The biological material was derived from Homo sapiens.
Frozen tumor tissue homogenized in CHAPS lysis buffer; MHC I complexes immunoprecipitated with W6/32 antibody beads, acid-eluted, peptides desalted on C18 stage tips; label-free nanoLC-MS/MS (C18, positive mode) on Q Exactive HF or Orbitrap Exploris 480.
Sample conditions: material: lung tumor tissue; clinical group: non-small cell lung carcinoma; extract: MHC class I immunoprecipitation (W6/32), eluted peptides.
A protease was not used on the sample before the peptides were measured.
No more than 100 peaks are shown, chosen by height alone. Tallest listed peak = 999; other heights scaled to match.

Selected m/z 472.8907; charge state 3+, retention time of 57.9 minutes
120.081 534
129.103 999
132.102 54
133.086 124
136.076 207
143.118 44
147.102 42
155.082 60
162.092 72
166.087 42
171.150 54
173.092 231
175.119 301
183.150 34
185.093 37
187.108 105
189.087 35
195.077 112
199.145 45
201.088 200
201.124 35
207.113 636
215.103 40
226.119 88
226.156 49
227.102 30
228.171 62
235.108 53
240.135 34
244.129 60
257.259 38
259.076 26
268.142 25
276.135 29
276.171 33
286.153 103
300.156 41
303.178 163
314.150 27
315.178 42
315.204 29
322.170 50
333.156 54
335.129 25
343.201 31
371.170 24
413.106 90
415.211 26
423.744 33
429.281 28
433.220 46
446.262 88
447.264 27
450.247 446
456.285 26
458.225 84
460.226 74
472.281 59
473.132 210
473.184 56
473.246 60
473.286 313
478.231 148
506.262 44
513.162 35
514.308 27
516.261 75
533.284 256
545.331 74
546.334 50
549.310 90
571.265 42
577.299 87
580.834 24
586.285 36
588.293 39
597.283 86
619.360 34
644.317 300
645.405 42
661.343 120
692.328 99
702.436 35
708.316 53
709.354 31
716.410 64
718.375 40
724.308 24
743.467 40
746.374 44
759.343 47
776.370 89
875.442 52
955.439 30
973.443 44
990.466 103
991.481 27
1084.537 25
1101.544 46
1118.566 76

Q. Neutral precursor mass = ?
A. 1415.650 Da, where the mass equals 3 times (m/z − 1.00728).

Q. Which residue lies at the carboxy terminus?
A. The residue is arginine (R).

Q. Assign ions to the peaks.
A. 207.113 [a2], 120.081 [imm F], 450.247 [y3], 175.119 [y1], 533.284 [y4-CH4SO], 303.178 [y2], 478.231 [b4], 661.343 [y5-CH4SO], 286.153 [y2-NH3], 990.466 [y8-CH4SO], 692.328 [b6], 776.370 [y6-CH4SO], 577.299 [b5], 597.283 [y4], 458.225 [int KDVD], 1118.566 [y9-CH4SO], 708.316 [y5-NH3], 235.108 [b2], 875.442 [y7-CH4SO], 433.220 [y3-NH3], 343.201 [int KDV]

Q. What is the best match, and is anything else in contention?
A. SFKDVDQM[Oxidation]FQR
Estimated confidence: firm

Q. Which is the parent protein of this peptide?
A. Guanylate-binding protein 2 (GBP2, P32456), residues 370 to 380.

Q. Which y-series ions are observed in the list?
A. y1, y2, y3 and y4.